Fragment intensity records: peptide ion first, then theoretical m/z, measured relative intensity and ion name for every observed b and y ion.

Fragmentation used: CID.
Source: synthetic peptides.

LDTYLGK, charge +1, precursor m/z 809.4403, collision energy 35
317.2183 = 0.230 = y3+
330.1660 = 0.060 = b3+
480.2816 = 0.110 = y4+
493.2293 = 0.210 = b4+
581.3293 = 1.000 = y5+
606.3134 = 0.170 = b5+
663.3348 = 0.080 = b6+
696.3563 = 0.040 = y6+

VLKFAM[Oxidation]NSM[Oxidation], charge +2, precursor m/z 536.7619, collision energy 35
166.0532 = 0.140 = y1+
213.1598 = 0.210 = b2+
253.0853 = 0.180 = y2+
341.2547 = 0.190 = b3+
353.7014 = 0.130 = b6++
367.1282 = 0.220 = y3+
410.7229 = 0.060 = b7++
430.6857 = 0.100 = y7++
454.2390 = 0.150 = b8++
487.2277 = 0.260 = y8++
488.3231 = 0.260 = b4+
514.1636 = 0.670 = y4+
559.3602 = 0.450 = b5+
585.2007 = 0.150 = y5+
706.3956 = 0.460 = b6+
732.2691 = 0.990 = y6+
820.4386 = 0.290 = b7+
860.3641 = 1.000 = y7+
907.4706 = 0.560 = b8+
973.4482 = 0.060 = y8+

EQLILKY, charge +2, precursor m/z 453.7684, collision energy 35
182.0812 = 0.690 = y1+
258.1085 = 0.230 = b2+
310.1761 = 0.250 = y2+
363.2314 = 0.410 = b6++
371.1925 = 0.290 = b3+
423.2602 = 0.310 = y3+
484.2766 = 0.360 = b4+
536.3442 = 0.470 = y4+
597.3607 = 0.900 = b5+
649.4283 = 0.230 = y5+
725.4556 = 1.000 = b6+

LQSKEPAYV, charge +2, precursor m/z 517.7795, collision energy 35
242.1499 = 0.300 = b2+
281.1496 = 0.170 = y2+
329.1819 = 0.030 = b3+
353.6921 = 0.010 = y6++
449.2395 = 0.110 = y4+
457.2769 = 0.020 = b4+
459.2400 = 1.000 = b8++
461.2375 = 0.090 = y8++
578.2820 = 0.020 = y5+
586.3195 = 0.110 = b5+
706.3770 = 0.040 = y6+
754.4094 = 0.220 = b7+
793.4091 = 0.700 = y7+
917.4727 = 0.120 = b8+
921.4677 = 0.020 = y8+

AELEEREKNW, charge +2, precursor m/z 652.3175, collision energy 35
201.0870 = 0.120 = b2+
205.0972 = 0.030 = y1+
314.1711 = 0.070 = b3+
319.1401 = 0.250 = y2+
431.2143 = 0.060 = y6++
443.2137 = 0.050 = b4+
447.2350 = 0.100 = y3+
493.2511 = 0.140 = b8++
495.7356 = 0.080 = y7++
550.2725 = 1.000 = b9++
552.2776 = 0.950 = y8++
572.2562 = 0.030 = b5+
576.2776 = 0.040 = y4+
616.7990 = 0.110 = y9++
728.3574 = 0.130 = b6+
732.3787 = 0.200 = y5+
857.4000 = 0.260 = b7+
861.4213 = 0.280 = y6+
985.4949 = 0.830 = b8+
990.4639 = 0.230 = y7+
1099.5378 = 0.050 = b9+
1103.5480 = 0.150 = y8+

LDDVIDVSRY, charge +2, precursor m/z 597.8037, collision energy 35
182.0812 = 0.050 = y1+
229.1183 = 0.080 = b2+
338.1823 = 0.130 = y2+
344.1452 = 0.220 = b3+
425.2143 = 0.520 = y3+
426.2347 = 0.090 = y7++
443.2137 = 0.380 = b4+
483.7482 = 0.030 = y8++
507.2667 = 0.530 = b9++
524.2827 = 0.420 = y4+
541.2617 = 0.060 = y9++
556.2977 = 0.370 = b5+
639.3097 = 0.850 = y5+
671.3246 = 0.130 = b6+
752.3937 = 1.000 = y6+
770.3931 = 0.260 = b7+
851.4622 = 0.080 = y7+
857.4251 = 0.070 = b8+
966.4891 = 0.170 = y8+
1013.5262 = 0.360 = b9+
1081.5160 = 0.030 = y9+

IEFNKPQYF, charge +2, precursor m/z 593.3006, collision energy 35
243.1339 = 0.390 = b2+
329.1496 = 0.230 = y2+
390.2024 = 0.110 = b3+
429.2294 = 0.010 = b7++
472.2372 = 0.180 = y7++
504.2453 = 0.090 = b4+
510.7611 = 0.320 = b8++
536.7585 = 0.040 = y8++
554.2609 = 0.230 = y4+
632.3402 = 0.120 = b5+
682.3559 = 0.120 = y5+
796.3988 = 0.210 = y6+
857.4516 = 0.300 = b7+
943.4672 = 1.000 = y7+
1020.5149 = 0.100 = b8+
1072.5098 = 0.050 = y8+

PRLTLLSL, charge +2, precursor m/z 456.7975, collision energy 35
132.1019 = 0.040 = y1+
219.1339 = 0.560 = y2+
254.1611 = 0.020 = b2+
332.2180 = 0.070 = y3+
347.7342 = 0.060 = b6++
367.2452 = 0.020 = b3+
391.2502 = 0.410 = b7++
445.3021 = 0.030 = y4+
468.2929 = 0.050 = b4+
581.3770 = 0.170 = b5+
659.4338 = 0.020 = y6+
694.4610 = 1.000 = b6+
781.4930 = 0.220 = b7+

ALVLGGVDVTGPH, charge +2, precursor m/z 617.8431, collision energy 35
185.1284 = 0.060 = b2+
253.1295 = 0.030 = y2+
284.1969 = 0.300 = b3+
310.1510 = 0.160 = y3+
313.1506 = 0.030 = y6++
397.2809 = 0.170 = b4+
411.1987 = 0.120 = y4+
419.7063 = 0.020 = y9++
454.3024 = 0.130 = b5+
476.2484 = 0.090 = y10++
510.2671 = 0.090 = y5+
511.3239 = 0.100 = b6+
525.7825 = 0.490 = y11++
582.3246 = 0.110 = y12++
610.3923 = 0.060 = b7+
625.2940 = 0.170 = y6+
724.3624 = 0.100 = y7+
725.4192 = 0.090 = b8+
781.3839 = 0.330 = y8+
824.4876 = 0.090 = b9+
838.4053 = 1.000 = y9+
925.5353 = 0.250 = b10+
951.4894 = 0.510 = y10+
982.5568 = 0.020 = b11+
1050.5579 = 0.080 = y11+

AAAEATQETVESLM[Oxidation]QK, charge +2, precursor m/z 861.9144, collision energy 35
275.1714 = 0.030 = y2+
343.1612 = 0.050 = b4+
414.1983 = 0.080 = b5+
422.2068 = 0.610 = y3+
515.2460 = 0.080 = b6+
535.2908 = 0.240 = y4+
604.7950 = 0.030 = y10++
622.3229 = 1.000 = y5+
643.3046 = 0.190 = b7+
655.3188 = 0.020 = y11++
690.8374 = 0.010 = y12++
751.3655 = 1.000 = y6+
755.3587 = 0.180 = y13++
772.3472 = 0.280 = b8+
790.8773 = 0.180 = y14++
826.3958 = 0.050 = y15++
850.4339 = 0.310 = y7+
873.3948 = 0.080 = b9+
951.4816 = 0.540 = y8+
972.4633 = 0.310 = b10+
1080.5242 = 0.530 = y9+
1101.5059 = 0.610 = b11+
1188.5378 = 0.170 = b12+
1208.5828 = 0.280 = y10+
1301.6219 = 0.200 = b13+
1309.6304 = 0.330 = y11+
1380.6675 = 0.140 = y12+
1448.6573 = 0.130 = b14+
1576.7159 = 0.070 = b15+

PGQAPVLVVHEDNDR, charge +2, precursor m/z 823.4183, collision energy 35
283.1401 = 0.153 = b3+
290.1459 = 0.014 = y2+
354.1772 = 0.167 = b4+
404.1888 = 0.139 = y3+
442.6965 = 0.042 = y7++
451.2299 = 0.028 = b5+
492.2307 = 0.042 = y8++
519.2158 = 0.139 = y4+
548.7727 = 0.083 = y9++
550.2984 = 0.403 = b6+
564.3140 = 0.028 = b11++
621.8275 = 0.028 = b12++
646.8333 = 0.236 = y11++
648.2584 = 0.153 = y5+
663.3824 = 0.139 = b7+
678.8489 = 0.042 = b13++
682.3519 = 0.111 = y12++
736.3624 = 0.042 = b14++
746.3812 = 0.083 = y13++
762.4509 = 0.222 = b8+
774.8919 = 0.153 = y14++
785.3173 = 0.542 = y6+
861.5193 = 0.153 = b9+
884.3857 = 0.569 = y7+
983.4541 = 0.319 = y8+
998.5782 = 0.125 = b10+
1096.5382 = 0.236 = y9+
1127.6207 = 0.083 = b11+
1195.6066 = 0.069 = y10+
1242.6477 = 0.194 = b12+
1292.6593 = 1.000 = y11+
1363.6964 = 0.083 = y12+
1471.7175 = 0.153 = b14+